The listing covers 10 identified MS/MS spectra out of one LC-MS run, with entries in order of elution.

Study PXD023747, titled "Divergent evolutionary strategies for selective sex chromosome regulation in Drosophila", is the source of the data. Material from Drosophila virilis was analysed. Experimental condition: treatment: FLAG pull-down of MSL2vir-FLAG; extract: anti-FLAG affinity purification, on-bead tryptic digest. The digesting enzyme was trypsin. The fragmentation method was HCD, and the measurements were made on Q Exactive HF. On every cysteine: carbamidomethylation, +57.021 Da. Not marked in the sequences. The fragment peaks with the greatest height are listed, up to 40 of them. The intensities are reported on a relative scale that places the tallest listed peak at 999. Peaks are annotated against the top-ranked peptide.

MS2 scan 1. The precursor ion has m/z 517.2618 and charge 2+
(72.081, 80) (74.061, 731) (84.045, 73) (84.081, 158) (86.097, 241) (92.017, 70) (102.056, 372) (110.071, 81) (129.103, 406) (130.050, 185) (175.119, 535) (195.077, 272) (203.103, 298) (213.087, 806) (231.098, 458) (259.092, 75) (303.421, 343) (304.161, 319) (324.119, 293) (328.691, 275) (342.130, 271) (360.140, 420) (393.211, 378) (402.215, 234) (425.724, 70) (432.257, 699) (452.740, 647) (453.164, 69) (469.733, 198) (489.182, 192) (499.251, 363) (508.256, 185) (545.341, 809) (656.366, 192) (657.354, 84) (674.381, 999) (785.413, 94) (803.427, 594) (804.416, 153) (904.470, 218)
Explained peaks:
| m/z | ion |
|---|---|
| 175.119 | y1+ +R |
| 304.161 | y2+ +E |
| 432.257 | y3+ +K |
| 545.341 | y4+ +L |
| 674.381 | y5+ +E |
| 803.427 | y6+ +E |
| 402.215 | y6++ |
| 904.470 | y7+ +T |
| 452.740 | y7++ |
| 130.050 | b1+ +[Acetyl]-S |
| 231.098 | b2+ +T |
| 360.140 | b3+ +E |
| 489.182 | b4+ +E |
| 656.366 | y5-H2O+ |
| 657.354 | y5-NH3+ |
| 328.691 | y5-H2O++ |
| 785.413 | y6-H2O+ |
| 393.211 | y6-H2O++ |
| 213.087 | b2-H2O+ |
| 342.130 | b3-H2O+ |
| 102.056 | a1+ |
| 203.103 | a2+ |
| 508.256 | p-H2O++ |
| 259.092 | internal-EE |
| 74.061 | immonium T |
| 84.045 | immonium E-H2O |
| 84.081 | immonium K-NH3 |
| 86.097 | immonium L/I |
Best candidate: [Acetyl]-STEELKER, 99%
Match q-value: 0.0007
Neutral mass: 1032.509 Da

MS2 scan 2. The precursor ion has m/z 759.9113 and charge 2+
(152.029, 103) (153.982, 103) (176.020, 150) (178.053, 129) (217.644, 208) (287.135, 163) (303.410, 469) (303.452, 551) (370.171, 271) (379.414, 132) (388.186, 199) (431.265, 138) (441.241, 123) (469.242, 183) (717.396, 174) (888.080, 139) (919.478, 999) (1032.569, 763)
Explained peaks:
| m/z | ion |
|---|---|
| 431.265 | y5+ |
| 717.396 | y9+ |
| 919.478 | y11+ +TT |
| 1032.569 | y12+ +L |
| 287.135 | b3+ +TGQ |
| 388.186 | b4+ +T |
| 370.171 | b4-H2O+ |
| 469.242 | b5-H2O+ |
Best candidate: TGQTVLTTSGAAAAAAK, 90%
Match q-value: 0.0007
Neutral mass: 1517.808 Da

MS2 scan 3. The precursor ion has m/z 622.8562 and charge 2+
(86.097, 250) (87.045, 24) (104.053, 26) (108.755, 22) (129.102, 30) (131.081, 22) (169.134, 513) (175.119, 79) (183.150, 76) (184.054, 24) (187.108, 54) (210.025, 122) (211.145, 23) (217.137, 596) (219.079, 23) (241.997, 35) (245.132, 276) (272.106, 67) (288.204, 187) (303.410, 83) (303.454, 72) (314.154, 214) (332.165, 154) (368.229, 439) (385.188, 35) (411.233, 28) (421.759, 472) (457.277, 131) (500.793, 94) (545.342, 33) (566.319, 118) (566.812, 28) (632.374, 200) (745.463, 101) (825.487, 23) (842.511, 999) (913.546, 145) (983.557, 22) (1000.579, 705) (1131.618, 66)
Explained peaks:
| m/z | ion |
|---|---|
| 175.119 | y1+ +R |
| 288.204 | y2+ +L |
| 545.342 | y4+ +KE |
| 632.374 | y5+ +S |
| 745.463 | y6+ +L |
| 842.511 | y7+ +P |
| 421.759 | y7++ |
| 913.546 | y8+ +A |
| 457.277 | y8++ |
| 1000.579 | y9+ +S |
| 500.793 | y9++ |
| 1131.618 | y10+ +M |
| 566.319 | y10++ |
| 245.132 | b2+ +LM |
| 332.165 | b3+ +S |
| 825.487 | y7-NH3+ |
| 983.557 | y9-NH3+ |
| 314.154 | b3-H2O+ |
| 385.188 | b4-H2O+ |
| 217.137 | a2+ |
| 183.150 | internal-PL-CO |
| 211.145 | internal-PL |
| 219.079 | internal-MS |
| 86.097 | immonium L/I |
| 104.053 | immonium M |
Best candidate: LMSAPLSKELR, 99%
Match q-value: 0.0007
Neutral mass: 1243.698 Da

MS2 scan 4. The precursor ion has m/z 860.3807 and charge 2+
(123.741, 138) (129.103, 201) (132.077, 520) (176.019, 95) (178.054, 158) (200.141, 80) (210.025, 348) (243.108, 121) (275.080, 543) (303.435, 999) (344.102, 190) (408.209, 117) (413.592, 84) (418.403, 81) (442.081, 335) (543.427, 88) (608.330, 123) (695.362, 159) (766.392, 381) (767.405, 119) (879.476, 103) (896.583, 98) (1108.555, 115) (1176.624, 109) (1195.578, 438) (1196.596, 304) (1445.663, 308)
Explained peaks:
| m/z | ion |
|---|---|
| 408.209 | y4+ |
| 608.330 | y6+ +SL |
| 695.362 | y7+ +S |
| 766.392 | y8+ +A |
| 879.476 | y9+ +I |
| 1108.555 | y11+ +ND |
| 1195.578 | y12+ +S |
| 1445.663 | y14+ +SY |
| 275.080 | b2+ +NC |
| 129.103 | y1-H2O+ |
| 344.102 | b3-H2O+ |
Best candidate: NCSYSNDIASSLSSSK, 99%
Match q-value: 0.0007
Neutral mass: 1718.747 Da

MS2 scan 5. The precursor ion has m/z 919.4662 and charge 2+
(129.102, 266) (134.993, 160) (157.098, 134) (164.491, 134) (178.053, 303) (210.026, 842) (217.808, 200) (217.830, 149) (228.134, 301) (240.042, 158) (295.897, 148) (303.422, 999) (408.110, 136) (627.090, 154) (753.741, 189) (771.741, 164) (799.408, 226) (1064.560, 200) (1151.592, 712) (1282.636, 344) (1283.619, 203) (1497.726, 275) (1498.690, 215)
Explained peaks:
| m/z | ion |
|---|---|
| 1064.560 | y9+ |
| 1151.592 | y10+ +S |
| 1282.636 | y11+ +M |
| 1497.726 | y13+ +SQ |
| 157.098 | b2+ +VG |
| 228.134 | b3+ +A |
| 129.102 | a2+ |
Best candidate: VGALSQMSTTNQGQFIR, 90%
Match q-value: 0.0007
Neutral mass: 1836.918 Da

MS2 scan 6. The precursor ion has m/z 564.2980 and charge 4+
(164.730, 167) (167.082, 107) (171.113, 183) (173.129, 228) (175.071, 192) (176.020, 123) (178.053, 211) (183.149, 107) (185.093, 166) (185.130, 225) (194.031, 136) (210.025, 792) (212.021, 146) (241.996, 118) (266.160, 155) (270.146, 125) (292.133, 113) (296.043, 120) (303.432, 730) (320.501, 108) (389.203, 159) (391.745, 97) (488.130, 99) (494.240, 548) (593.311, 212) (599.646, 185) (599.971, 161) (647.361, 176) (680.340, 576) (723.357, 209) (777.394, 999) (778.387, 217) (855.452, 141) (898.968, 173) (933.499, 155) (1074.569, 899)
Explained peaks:
| m/z | ion |
|---|---|
| 494.240 | y4+ |
| 593.311 | y5+ +V |
| 680.340 | y6+ +S |
| 777.394 | y7+ +P |
| 389.203 | y7++ |
| 1074.569 | y10+ +PSL |
| 855.452 | y15++ |
| 898.968 | y16++ +S |
| 599.646 | y16+++ |
| 175.071 | b2+ +SS |
| 270.146 | b3-H2O+ |
| 167.082 | internal-SP-H2O |
| 171.113 | internal-AV |
| 185.093 | internal-SP |
| 185.130 | internal-IA |
Best candidate: SSIAVSPLCHKPSLPSVSMTR, 90%
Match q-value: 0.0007
Neutral mass: 2253.163 Da

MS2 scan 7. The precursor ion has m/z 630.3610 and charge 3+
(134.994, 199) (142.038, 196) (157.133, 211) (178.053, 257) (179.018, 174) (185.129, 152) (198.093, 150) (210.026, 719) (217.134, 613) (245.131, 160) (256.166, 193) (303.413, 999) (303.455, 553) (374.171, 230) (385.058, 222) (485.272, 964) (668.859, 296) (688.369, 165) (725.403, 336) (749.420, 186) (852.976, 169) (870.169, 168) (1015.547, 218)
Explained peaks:
| m/z | ion |
|---|---|
| 485.272 | y5+ |
| 668.859 | y13++ |
| 725.403 | y14++ +L |
| 852.976 | y17++ +AAI |
| 185.129 | b2+ +LA |
| 256.166 | b3+ +A |
| 157.133 | a2+ |
Best candidate: LAAAILGGVEKIHMPPGSK, 90%
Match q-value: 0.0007
Neutral mass: 1888.061 Da

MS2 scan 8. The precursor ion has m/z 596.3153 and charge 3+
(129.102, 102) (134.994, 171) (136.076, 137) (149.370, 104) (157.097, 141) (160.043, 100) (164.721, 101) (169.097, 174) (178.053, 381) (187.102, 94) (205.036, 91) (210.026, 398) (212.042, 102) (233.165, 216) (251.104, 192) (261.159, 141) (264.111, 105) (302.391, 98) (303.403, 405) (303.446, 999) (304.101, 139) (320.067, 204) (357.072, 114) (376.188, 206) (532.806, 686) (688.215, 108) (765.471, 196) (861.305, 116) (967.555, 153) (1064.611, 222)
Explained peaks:
| m/z | ion |
|---|---|
| 765.471 | y7+ |
| 967.555 | y9+ +AM |
| 1064.611 | y10+ +P |
| 532.806 | y10++ |
| 261.159 | b2+ +LF |
| 376.188 | b3+ +D |
| 233.165 | a2+ |
| 136.076 | immonium Y |
Best candidate: LFDYPSPAMGLHLGLR, 90%
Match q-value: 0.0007
Neutral mass: 1785.924 Da

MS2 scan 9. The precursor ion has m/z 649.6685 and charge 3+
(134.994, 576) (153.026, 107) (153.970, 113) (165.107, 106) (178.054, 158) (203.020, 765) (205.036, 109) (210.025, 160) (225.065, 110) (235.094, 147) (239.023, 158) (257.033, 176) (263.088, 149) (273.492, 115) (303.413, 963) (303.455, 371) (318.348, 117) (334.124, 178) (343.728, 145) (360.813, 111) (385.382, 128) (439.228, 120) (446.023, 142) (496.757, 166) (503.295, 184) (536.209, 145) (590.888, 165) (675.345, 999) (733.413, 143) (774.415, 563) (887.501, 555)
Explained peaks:
| m/z | ion |
|---|---|
| 503.295 | y5+ |
| 675.345 | y7+ +GD |
| 774.415 | y8+ +V |
| 887.501 | y9+ +L |
| 263.088 | b2+ +MM |
| 334.124 | b3+ +A |
| 536.209 | b5+ +MA |
| 733.413 | y15-NH3++ |
| 235.094 | a2+ |
Best candidate: MMAMAPNLTVLVGDTVGAR, 90%
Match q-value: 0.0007
Neutral mass: 1945.984 Da

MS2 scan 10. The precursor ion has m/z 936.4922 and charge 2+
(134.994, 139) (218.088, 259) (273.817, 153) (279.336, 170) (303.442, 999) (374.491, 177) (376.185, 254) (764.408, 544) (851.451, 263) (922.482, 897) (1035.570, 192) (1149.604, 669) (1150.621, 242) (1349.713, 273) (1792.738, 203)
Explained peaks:
| m/z | ion |
|---|---|
| 764.408 | y6+ |
| 851.451 | y7+ +S |
| 922.482 | y8+ +A |
| 1035.570 | y9+ +L |
| 1149.604 | y10+ +N |
| 1349.713 | y12+ +SL |
| 376.185 | b3+ +FDL |
Best candidate: FDLFSLNLASPFTMLR, 90%
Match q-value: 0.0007
Neutral mass: 1870.970 Da